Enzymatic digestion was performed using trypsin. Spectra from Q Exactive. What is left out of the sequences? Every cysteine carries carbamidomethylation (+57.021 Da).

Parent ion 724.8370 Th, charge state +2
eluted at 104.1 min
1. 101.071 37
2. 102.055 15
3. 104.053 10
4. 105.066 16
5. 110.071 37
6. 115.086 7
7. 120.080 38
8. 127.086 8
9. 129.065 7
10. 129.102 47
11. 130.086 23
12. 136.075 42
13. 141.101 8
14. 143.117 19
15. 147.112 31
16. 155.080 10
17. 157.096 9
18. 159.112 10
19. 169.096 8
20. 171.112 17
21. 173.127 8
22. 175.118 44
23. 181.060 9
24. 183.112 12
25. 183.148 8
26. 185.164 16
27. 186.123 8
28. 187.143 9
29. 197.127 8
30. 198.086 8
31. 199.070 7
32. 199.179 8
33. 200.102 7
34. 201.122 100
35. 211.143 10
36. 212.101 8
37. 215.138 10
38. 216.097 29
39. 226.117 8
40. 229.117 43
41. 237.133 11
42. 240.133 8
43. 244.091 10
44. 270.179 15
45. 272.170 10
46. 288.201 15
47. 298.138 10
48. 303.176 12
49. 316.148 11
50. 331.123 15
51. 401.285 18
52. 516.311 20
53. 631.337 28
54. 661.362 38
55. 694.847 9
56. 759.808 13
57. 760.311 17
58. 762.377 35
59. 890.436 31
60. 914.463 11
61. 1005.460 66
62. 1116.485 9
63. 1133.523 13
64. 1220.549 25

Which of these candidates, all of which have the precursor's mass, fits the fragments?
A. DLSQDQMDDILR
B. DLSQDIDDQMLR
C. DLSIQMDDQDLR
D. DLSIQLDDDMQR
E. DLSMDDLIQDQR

A, DLSQDQMDDILR. The matched b and y ions number 12 for A, 8 for B, 6 for C, 6 for D and 6 for E.

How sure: 0.99
Fragment matches:
- imm. Q, 101.071
- imm. M, 104.053
- y1, 175.118
- a2, 201.122
- b2, 229.117
- y2, 288.201
- b3-H2O, 298.138
- b3, 316.148
- internal-SQD, 331.123
- y3, 401.285
- y4, 516.311
- y5, 631.337
- y6, 762.377
- y7, 890.436
- y8, 1005.460
- y9-NH3, 1116.485
- y9, 1133.523
- y10, 1220.549